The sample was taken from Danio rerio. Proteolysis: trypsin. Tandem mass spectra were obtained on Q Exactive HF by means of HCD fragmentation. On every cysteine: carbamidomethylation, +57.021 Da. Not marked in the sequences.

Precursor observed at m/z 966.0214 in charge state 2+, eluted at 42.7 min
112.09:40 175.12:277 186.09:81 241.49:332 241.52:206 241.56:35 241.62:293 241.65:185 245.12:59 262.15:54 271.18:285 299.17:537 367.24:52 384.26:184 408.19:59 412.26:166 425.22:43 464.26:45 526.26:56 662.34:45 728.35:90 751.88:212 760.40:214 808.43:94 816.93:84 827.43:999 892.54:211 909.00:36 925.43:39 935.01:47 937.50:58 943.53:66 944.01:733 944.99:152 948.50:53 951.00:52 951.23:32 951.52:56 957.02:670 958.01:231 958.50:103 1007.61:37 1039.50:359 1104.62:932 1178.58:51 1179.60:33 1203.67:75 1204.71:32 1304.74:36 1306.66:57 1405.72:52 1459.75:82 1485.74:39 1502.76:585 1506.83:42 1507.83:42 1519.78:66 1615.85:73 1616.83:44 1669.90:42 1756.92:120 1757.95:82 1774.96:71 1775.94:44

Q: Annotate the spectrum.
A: 112.09 = imm R-NH3, 175.12 = y1, 186.09 = b3, 245.12 = y2-NH3, 262.15 = y2, 271.18 = a4, 299.17 = b4, 384.26 = a5, 408.19 = y3-NH3, 412.26 = b5, 425.22 = y3, 526.26 = y4, 662.34 = y11 2+, 728.35 = y6, 751.88 = y13-NH3 2+, 760.40 = y13 2+, 808.43 = y14-NH3 2+, 816.93 = y14 2+, 827.43 = y7, 892.54 = b9, 909.00 = y16 2+, 925.43 = y8-NH3, 937.50 = y17 2+, 957.02 = precursor-H2O 2+, 1039.50 = y9, 1104.62 = b11, 1178.58 = y10-NH3, 1203.67 = b12, 1304.74 = b13, 1306.66 = y11-NH3, 1405.72 = y12-NH3, 1502.76 = y13-NH3, 1506.83 = b15, 1507.83 = b15 13C, 1519.78 = y13, 1615.85 = y14-NH3, 1669.90 = b16, 1756.92 = b17

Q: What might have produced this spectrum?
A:
- GGAILPVQRPDVTTTYSR (99%)

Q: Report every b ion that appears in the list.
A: b3, b4, b5, b9, b11, b12, b13, b15, b16 and b17.

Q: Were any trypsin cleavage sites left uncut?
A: Count: 0.

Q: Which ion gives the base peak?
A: m/z 827.43 corresponds to y7, i.e. the last 7 residues (VTTTYSR), charge 1+.